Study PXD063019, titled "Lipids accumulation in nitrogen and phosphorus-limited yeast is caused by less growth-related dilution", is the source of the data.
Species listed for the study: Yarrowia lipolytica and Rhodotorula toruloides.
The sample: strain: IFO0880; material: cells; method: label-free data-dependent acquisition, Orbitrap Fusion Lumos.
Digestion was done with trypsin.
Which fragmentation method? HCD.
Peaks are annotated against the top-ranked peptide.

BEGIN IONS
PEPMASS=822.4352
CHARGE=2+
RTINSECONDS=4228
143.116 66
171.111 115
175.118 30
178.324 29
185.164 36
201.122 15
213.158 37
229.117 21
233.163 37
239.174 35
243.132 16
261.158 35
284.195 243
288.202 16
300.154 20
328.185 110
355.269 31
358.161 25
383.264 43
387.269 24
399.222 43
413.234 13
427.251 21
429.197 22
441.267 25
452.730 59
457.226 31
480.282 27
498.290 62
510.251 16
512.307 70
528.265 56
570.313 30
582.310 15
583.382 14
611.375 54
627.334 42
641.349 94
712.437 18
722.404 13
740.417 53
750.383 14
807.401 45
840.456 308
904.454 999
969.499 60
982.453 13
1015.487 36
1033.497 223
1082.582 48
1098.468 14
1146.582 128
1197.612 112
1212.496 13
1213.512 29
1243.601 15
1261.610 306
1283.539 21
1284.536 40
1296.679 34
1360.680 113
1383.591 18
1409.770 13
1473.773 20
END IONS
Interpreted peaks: y1 (175.12), y2 (288.20), y3 (387.27), y6 (750.38), y7 (807.40), y8 (904.45), y8^2+ (452.73), y9 (1033.50), y10 (1146.58), y11 (1261.61), y12 (1360.68), y13 (1473.77), b2 (171.11), b3 (284.20), b4 (383.26), b5 (498.29), b6 (611.38), b7 (740.42), y8-64 (840.46), y9-64 (969.50), y9-18 (1015.49), y10-64 (1082.58), y11-64 (1197.61), y11-18 (1243.60), y12-64 (1296.68), y13-64 (1409.77), b5-18 (480.28), b7-18 (722.40), a2 (143.12), a4 (355.27), a6 (583.38), int VL-28 (185.16), int DL-28 (201.12), int VL (213.16), int DL (229.12), int LE (243.13), int LVD (328.19), int DLE (358.16), int VLVD (427.25), int LVDL (441.27), int VDLE (457.23)
Putative peptide: AVLVDLEPGTM(+15.99)DVIR (confidence 99%)
Elemental formula: C71H122N18O24S; Calculated mass: 1642.8600 Da; Share of listed intensity explained: 83%; Bonds covered: 11 of 14; Residues whose order the peaks leave open: A1-V2, T10-D12